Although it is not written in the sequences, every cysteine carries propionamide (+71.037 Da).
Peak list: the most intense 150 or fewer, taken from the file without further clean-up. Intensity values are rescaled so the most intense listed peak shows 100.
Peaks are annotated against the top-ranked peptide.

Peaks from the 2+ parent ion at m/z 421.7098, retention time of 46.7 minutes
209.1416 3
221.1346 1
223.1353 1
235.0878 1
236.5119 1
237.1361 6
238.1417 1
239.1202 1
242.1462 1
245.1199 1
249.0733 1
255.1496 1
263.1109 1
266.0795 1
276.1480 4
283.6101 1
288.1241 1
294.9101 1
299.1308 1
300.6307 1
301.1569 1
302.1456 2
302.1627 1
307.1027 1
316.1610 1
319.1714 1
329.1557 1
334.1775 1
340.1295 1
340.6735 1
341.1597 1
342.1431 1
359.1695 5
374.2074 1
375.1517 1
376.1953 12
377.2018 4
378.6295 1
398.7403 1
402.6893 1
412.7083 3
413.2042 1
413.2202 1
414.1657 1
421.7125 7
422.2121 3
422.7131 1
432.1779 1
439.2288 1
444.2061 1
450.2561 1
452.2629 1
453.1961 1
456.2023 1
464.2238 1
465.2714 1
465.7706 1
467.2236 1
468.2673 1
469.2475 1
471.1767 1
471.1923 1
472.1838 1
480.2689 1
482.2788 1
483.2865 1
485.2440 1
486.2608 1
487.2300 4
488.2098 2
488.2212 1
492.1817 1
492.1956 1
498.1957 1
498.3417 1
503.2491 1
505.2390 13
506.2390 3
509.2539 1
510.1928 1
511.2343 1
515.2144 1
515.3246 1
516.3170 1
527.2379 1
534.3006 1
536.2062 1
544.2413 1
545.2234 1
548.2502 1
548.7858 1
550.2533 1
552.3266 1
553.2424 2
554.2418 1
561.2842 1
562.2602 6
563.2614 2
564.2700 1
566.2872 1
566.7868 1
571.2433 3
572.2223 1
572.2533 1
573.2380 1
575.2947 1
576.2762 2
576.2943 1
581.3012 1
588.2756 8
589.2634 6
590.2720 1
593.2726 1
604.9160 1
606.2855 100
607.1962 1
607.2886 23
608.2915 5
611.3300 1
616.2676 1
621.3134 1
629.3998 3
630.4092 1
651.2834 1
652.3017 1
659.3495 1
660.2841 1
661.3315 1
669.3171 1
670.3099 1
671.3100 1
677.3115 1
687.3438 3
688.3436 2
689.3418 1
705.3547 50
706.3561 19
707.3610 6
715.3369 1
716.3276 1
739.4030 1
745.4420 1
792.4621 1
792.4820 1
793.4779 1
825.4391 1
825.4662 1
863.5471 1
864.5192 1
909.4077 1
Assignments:
376.1953 → y3+
239.1202 → y4++
606.2855 → y5+
705.3547 → y6+
237.1361 → b2+
467.2236 → b4+
245.1199 → y2-NH3+
359.1695 → y3-NH3+
588.2756 → y5-H2O+
589.2634 → y5-NH3+
687.3438 → y6-H2O+
651.2834 → b6-NH3+
209.1416 → a2+
439.2288 → a4+
412.7083 → precursor-H2O++
413.2042 → precursor-NH3++
421.7125 → precursor++
444.2061 → internal VETN
238.1417 → b2+ M+1
377.2018 → y3+ M+1
422.2121 → precursor++ M+1
422.7131 → precursor++ M+2
590.2720 → y5-NH3+ M+1
607.2886 → y5+ M+1
608.2915 → y5+ M+2
688.3436 → y6-H2O+ M+1
689.3418 → y6-H2O+ M+2
706.3561 → y6+ M+1
707.3610 → y6+ M+2
Possible sequences:
- HVETNSR (confidence 70%)
- HVTENSR (confidence 15%)
These differ by one swap of neighbours.

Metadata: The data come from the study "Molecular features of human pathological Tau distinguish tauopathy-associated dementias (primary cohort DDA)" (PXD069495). The origin of the sample is Homo sapiens. Conditions of this sample: material: cerebral cortex; clinical group: chronic traumatic encephalopathy; extract: sarkosyl-insoluble fraction. The proteins underwent trypsin digestion. Instrument: timsTOF Pro.